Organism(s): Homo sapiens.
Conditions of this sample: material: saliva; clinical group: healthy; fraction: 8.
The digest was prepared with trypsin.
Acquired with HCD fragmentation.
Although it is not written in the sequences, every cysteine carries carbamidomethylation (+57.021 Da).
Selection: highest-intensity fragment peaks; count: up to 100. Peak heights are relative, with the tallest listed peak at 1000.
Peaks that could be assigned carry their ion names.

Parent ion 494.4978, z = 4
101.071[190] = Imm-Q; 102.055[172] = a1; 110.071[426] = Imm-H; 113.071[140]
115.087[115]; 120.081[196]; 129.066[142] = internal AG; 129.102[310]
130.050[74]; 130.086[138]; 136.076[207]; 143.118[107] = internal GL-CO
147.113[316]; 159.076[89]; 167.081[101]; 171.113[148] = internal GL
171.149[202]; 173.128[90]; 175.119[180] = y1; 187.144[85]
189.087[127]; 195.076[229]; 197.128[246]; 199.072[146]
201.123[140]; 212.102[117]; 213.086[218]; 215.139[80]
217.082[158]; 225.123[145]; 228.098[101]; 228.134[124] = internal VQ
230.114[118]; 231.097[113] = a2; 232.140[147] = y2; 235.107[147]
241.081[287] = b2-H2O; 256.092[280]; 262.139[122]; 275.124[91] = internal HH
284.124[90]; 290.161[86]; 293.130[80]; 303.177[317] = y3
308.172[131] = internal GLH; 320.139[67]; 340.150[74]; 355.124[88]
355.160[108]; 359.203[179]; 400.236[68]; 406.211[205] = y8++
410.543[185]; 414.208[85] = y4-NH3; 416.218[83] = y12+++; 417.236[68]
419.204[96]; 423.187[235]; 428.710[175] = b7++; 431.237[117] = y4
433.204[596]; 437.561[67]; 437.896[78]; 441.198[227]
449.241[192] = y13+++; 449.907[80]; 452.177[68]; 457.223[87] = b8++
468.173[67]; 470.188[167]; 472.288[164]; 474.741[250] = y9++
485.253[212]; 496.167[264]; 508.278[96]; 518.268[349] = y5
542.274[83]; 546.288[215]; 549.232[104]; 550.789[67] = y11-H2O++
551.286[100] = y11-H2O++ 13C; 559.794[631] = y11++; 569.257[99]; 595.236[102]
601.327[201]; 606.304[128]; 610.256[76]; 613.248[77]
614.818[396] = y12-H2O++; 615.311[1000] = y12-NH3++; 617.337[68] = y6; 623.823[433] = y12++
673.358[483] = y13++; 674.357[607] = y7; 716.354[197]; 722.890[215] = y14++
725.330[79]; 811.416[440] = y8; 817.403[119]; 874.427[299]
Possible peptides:
1. EEDRVVQGLHHGVSQAGR via the M+1 peak (70%)
2. EEDR[Deamidated]VVQGLHHGVSQAGR (15%)
Source protein: Suprabasin (SBSN, Q6UWP8)
Protein positions: 400-417
Organism: Homo sapiens